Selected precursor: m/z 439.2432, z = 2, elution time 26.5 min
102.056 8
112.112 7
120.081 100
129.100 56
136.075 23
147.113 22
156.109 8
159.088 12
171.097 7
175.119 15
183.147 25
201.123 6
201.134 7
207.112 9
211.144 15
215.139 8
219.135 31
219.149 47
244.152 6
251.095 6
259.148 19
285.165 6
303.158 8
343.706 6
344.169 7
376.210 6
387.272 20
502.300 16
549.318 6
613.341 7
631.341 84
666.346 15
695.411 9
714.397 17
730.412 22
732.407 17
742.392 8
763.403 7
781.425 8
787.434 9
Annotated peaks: 175.119: y1+ +R | 387.272: y3+ +VL | 502.300: y4+ +D | 631.341: y5+ +E | 730.412: y6+ +V | 219.149: a2+ | 102.056: imm E | 120.081: imm F
Top candidate: FVEDVLR
Assignment confidence: 0.99
Chemical formula: C40H64N10O12 | Precursor mass error: +1.5 ppm | Bond coverage: 5 of 6 | Measured neutral mass: 876.472 Da | Stretches of unproven order: V5-L6

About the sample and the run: Protease for the digest: trypsin.